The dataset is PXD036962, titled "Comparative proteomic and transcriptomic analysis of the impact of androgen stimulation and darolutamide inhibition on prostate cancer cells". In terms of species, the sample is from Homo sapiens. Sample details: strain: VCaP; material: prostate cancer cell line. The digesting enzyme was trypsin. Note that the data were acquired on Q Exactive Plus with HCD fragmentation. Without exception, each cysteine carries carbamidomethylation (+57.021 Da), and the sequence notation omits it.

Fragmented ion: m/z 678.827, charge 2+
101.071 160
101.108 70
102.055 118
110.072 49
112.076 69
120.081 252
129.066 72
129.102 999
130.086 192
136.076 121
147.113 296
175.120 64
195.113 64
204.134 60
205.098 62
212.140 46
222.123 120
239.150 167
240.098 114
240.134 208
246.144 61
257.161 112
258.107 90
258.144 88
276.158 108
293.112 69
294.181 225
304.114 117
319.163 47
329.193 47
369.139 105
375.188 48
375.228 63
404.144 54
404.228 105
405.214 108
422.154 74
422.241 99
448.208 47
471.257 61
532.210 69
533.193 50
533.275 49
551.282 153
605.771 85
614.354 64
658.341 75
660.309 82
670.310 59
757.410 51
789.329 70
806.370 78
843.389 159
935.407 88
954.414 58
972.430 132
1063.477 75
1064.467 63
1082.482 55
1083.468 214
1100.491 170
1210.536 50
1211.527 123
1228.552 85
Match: KQQEYEEQFK
ID confidence: very high, 99%
Intensity explained: 73%; Bond coverage: 8 of 9; Protein: PSME3-interacting protein (PSME3IP1, Q9GZU8); Species: Homo sapiens; Measured neutral mass: 1355.639 Da; Stretches of unproven order: Y5-E6
Assignments:
147.113: y1
294.181: y2
422.241: y3
551.282: y4
843.389: y6
972.430: y7
1100.491: y8
1228.552: y9
257.161: b2
806.370: b6
935.407: b7
1063.477: b8
1210.536: b9
605.771: b9++
129.102: y1-H2O
130.086: y1-NH3
404.228: y3-H2O
405.214: y3-NH3
533.275: y4-H2O
954.414: y7-H2O
1082.482: y8-H2O
1083.468: y8-NH3
1211.527: y9-NH3
239.150: b2-H2O
240.134: b2-NH3
101.108: a1
670.310: precursor-NH3++
240.098: QE-H2O internal
258.107: QE internal
293.112: EY internal
404.144: EYE-H2O internal
422.154: EYE internal
101.071: Imm-Q
102.055: Imm-E
120.081: Imm-F
136.076: Imm-Y